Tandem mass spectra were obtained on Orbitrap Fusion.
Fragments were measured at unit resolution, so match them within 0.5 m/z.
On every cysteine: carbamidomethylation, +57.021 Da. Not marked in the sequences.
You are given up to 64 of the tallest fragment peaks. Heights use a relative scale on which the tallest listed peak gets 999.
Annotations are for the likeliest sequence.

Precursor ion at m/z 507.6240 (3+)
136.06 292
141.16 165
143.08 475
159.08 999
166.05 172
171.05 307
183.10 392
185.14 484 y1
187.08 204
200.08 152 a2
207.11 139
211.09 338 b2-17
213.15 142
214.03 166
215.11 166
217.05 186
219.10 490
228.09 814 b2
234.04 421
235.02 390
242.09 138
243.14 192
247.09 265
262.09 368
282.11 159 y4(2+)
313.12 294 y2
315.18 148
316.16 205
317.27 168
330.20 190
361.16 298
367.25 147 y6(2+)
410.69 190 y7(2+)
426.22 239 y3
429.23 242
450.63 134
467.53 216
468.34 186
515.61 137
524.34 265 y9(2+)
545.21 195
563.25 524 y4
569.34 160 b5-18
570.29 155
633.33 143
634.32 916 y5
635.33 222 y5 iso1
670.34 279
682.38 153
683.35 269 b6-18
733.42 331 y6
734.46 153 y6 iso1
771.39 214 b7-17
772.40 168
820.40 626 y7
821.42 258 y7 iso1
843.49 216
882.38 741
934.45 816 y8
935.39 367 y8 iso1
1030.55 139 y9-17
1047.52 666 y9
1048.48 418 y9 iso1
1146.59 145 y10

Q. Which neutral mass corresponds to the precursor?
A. 1519.850 Da; that is (m/z − 1.00728) times 3.

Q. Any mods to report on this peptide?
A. Yes, the peptide bears a heavy SILAC label on R13.

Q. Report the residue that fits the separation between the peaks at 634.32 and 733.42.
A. Delta = 99.10; match: valine (V) (residue mass 99.07).

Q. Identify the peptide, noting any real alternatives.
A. INFVLNSVAHLQR[Label:13C(6)15N(4)]
Probability correct: 99%